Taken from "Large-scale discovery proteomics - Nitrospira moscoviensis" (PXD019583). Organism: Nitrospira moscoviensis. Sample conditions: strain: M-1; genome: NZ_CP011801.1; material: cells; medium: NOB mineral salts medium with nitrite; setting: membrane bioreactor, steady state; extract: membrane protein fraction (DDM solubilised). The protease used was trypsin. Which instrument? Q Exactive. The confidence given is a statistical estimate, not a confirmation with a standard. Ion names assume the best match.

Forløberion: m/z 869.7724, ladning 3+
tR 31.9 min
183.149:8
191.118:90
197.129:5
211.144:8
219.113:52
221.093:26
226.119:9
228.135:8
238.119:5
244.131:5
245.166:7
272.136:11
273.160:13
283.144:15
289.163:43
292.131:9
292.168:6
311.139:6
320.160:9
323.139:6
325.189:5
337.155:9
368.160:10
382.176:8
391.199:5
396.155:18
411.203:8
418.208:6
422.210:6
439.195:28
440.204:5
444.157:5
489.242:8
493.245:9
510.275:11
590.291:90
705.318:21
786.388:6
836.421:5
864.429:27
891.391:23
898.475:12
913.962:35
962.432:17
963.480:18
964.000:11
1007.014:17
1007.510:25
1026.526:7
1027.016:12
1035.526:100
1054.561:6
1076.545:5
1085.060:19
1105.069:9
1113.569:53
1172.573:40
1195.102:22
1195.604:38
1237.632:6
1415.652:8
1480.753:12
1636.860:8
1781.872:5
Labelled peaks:
* 183.149 = int. PL-CO
* 191.118 = a2
* 211.144 = int. PL
* 219.113 = b2
* 221.093 = int. YG
* 226.119 = int. VGS-H2O
* 244.131 = int. VGS
* 272.136 = y2-NH3
* 283.144 = int. FY-CO
* 289.163 = y2
* 311.139 = int. FY
* 320.160 = int. YGV
* 368.160 = int. FYG
* 382.176 = b3
* 411.203 = a4
* 418.208 = y3
* 439.195 = b4
* 489.242 = y4
* 590.291 = y5
* 705.318 = y6
* 786.388 = y13^2
* 864.429 = y15^2
* 891.391 = y7
* 913.962 = y16^2
* 962.432 = y8
* 1007.014 = y18^2
* 1007.510 = y18^2 iso1
* 1026.526 = y19-H2O^2
* 1027.016 = y19-NH3^2
* 1035.526 = y19^2
* 1076.545 = y20-NH3^2
* 1085.060 = y20^2
* 1113.569 = y21^2
* 1172.573 = y10
* 1195.102 = y22^2
* 1195.604 = y22^2 iso1
* 1415.652 = y12
Ranking:
  AFYGVGSVVGVRNEPLAWDTAENR (99%)
Precursor error: +2.9 ppm | Explained intensity: 80% | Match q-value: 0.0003 | Taxon: Nitrospira moscoviensis | Order taken from the database: A1-F2, S7-V8, G10-V11, N13-E14, P15-L16, N23-R24